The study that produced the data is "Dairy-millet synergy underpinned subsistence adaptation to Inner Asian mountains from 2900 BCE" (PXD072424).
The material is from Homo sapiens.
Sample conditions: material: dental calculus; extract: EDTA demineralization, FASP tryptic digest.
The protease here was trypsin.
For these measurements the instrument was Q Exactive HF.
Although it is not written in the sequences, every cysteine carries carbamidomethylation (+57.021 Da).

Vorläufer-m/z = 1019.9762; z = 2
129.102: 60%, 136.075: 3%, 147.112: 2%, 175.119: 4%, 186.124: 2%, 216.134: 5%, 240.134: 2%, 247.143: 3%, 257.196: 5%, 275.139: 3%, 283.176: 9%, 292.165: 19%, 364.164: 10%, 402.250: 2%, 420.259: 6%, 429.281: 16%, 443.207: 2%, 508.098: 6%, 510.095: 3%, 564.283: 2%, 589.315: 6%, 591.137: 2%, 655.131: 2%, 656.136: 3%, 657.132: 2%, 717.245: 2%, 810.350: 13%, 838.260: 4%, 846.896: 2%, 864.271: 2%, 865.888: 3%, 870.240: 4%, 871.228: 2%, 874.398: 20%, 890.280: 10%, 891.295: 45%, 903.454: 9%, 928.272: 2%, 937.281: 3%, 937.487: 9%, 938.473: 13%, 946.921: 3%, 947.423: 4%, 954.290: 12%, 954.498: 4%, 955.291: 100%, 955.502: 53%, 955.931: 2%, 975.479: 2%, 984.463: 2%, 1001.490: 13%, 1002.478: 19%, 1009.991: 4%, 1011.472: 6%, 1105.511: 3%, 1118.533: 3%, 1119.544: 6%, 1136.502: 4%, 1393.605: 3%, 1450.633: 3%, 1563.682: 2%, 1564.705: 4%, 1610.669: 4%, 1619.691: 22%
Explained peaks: y1 (147.112) | y4 (429.281) | y5 (589.315) | y7 (903.454) | y9 (1105.511) | y11 (1393.605) | y13 (1619.691) | y13 2+ (810.350) | y14 2+ (874.398) | b2 (292.165) | b3 (420.259) | b9 (1136.502) | b11 (1450.633) | b12 (1610.669) | b15 2+ (946.921) | y1-H2O (129.102) | y2-H2O (257.196) | y14-NH3 2+ (865.888) | b2-NH3 (275.139) | b3-H2O (402.250) | p-NH3 2+ (1011.472) | int. PGK (283.176) | int. CPGK (443.207) | int. PECQSD (717.245) | Y immonium (136.075) | b15 2+ isotope (947.423)
Proposed sequence: YKKPECQSDWQCPGKK
ID confidence: 99%
PTMs: only the fixed ones | Molecular formula: C88H135N25O27S2 | Calculated monoisotopic mass: 2037.9401 Da | Precursor error: -1.1 ppm | Bonds covered: 8 of 15 | Organism: Homo sapiens | Order not fixed by the main ion series: Y1-K2, P4-E5, C6-Q7, S8-D9, W10-Q11, P13-K15